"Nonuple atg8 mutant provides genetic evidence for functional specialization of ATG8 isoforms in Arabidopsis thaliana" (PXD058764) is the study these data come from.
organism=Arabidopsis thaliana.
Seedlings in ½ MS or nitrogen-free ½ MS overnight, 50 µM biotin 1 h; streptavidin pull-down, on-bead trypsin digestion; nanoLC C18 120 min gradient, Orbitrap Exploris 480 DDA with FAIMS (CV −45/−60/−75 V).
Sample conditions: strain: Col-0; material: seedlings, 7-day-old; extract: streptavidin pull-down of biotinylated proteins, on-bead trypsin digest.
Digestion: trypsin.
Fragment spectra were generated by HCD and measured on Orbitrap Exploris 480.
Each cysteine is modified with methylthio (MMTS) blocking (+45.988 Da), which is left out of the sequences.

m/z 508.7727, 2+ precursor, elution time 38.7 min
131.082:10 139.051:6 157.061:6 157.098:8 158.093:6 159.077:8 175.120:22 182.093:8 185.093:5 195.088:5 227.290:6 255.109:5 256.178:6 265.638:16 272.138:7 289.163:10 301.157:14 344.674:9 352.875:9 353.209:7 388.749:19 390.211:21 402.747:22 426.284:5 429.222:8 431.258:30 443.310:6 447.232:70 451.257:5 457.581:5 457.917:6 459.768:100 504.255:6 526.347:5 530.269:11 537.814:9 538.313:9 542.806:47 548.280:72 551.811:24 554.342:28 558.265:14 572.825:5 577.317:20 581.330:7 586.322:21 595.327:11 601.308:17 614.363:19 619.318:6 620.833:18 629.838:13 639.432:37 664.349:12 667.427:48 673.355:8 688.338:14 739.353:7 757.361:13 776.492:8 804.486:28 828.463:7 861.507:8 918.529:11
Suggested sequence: STDVSAAPIR [fairly high]
Mods: none
Elemental formula: C42H73N13O16
Calculated mass: 1015.5298 Da
Intensity explained: 5%
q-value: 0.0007
Observed mass: 1015.531 Da
Residues the ladder does not order: S1-T2, D3-V4, S5-I9
Matched peaks:
175.120: y1
614.363: y6
828.463: y8
158.093: y1-NH3